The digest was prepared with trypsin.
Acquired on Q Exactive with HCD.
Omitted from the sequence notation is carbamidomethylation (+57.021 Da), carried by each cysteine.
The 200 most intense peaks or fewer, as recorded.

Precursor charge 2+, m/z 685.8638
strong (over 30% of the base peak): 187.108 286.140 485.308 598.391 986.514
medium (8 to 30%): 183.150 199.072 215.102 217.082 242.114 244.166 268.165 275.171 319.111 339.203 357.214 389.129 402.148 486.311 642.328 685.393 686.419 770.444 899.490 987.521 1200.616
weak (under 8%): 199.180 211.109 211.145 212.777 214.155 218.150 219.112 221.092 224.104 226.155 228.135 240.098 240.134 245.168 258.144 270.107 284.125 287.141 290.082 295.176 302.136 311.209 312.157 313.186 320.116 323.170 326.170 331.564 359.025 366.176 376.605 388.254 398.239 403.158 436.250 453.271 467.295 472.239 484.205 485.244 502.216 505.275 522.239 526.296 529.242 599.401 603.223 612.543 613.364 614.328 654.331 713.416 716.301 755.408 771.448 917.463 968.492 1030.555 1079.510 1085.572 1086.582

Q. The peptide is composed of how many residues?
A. 14 amino acid residues.

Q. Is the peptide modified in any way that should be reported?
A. No, there is none to report.

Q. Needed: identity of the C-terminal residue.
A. The residue is lysine (K).

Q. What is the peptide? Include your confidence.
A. AVDVSEGDLPLGAK
Match confidence: very high

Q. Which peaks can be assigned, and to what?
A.
y5: 485.308
b3: 286.140
y10: 986.514
internal VS: 187.108
y6: 598.391
y3: 275.171
y8: 770.444
y9: 899.490
internal PLGA: 339.203
internal VD: 215.102
y5 13C: 486.311
internal SE-H2O: 199.072
y12: 1200.616
internal LP-CO: 183.150
internal SEGD: 389.129
y7^2: 357.214
internal SE: 217.082
y10 13C: 987.521
internal PLG: 268.165
y8 13C: 771.448
y4: 388.254
b3 13C: 287.141
internal LP: 211.145
internal DVS: 302.136
y7: 713.416
y10-H2O: 968.492
internal DVS-H2O: 284.125
y11: 1085.572
y11 13C: 1086.582
y10-NH3^2: 485.244
internal DLP: 326.170
a3: 258.144
b5: 472.239
y2: 218.150

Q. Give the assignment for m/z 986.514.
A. Assignment for m/z 986.514: y10, i.e. the last 10 residues (SEGDLPLGAK), charge 1+.

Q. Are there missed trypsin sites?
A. No missed cleavages.

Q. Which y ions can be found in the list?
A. y2, y3, y4, y5, y6, y7, y8, y9, y10, y11 and y12.

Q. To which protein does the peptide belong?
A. Kinesin (LMXM_29_1450, E9B0S3), residues 632 to 645.